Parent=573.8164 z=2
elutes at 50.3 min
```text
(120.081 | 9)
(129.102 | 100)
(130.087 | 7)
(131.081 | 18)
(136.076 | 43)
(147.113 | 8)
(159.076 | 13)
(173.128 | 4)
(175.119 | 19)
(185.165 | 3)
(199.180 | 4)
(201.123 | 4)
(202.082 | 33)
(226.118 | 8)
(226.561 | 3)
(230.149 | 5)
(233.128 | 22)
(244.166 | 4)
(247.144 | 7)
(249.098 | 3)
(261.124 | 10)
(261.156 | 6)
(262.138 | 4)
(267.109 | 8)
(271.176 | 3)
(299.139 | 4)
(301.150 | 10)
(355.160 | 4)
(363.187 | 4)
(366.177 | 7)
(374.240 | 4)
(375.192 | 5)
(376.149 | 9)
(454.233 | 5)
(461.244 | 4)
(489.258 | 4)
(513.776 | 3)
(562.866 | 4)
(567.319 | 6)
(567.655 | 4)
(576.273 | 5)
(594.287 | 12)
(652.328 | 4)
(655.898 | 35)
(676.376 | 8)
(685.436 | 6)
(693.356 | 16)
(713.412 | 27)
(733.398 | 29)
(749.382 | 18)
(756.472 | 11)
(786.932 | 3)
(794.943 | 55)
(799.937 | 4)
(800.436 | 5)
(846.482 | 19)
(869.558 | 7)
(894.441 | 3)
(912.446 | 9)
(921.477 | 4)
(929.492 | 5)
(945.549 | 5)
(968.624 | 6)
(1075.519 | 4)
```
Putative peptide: SNVLGPQYLR
ID confidence: 0.99
Alternative assignments: none
Modifications: none
Theoretical neutral mass: 1145.6193 Da
Error: -0.9 ppm
Cleavages seen: 5 of 9
From protein: tRNA(Met) cytidine acetate ligase (tmcAL, H9UEY4)
Position in protein: 322-331
Order taken from the database: S1-N2, P6-L9
Peaks accounted for: 175.119 (y1 +R), 676.376 (y5), 733.398 (y6 +G), 846.482 (y7 +L), 945.549 (y8 +V), 202.082 (b2 +SN), 301.150 (b3 +V), 271.176 (y2-NH3), 454.233 (b5-NH3), 136.076 (Imm-Y)
Likely also present: KYDGERVIAGNIILR, 3+, precursor 573.00. Ions: 685.436 (y6), 756.472 (y7), 869.558 (y8), 968.624 (y9)

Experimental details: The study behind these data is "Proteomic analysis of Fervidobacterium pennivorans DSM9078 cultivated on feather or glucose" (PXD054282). The sample was sourced from Fervidobacterium pennivorans DSM 9078. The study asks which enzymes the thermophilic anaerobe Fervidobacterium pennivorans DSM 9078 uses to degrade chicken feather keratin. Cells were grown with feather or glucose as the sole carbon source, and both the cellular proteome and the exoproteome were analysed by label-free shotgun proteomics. Experimental condition: strain: DSM 9078; genome: CP003260. Proteolysis: trypsin. Instrument: Orbitrap Exploris 480.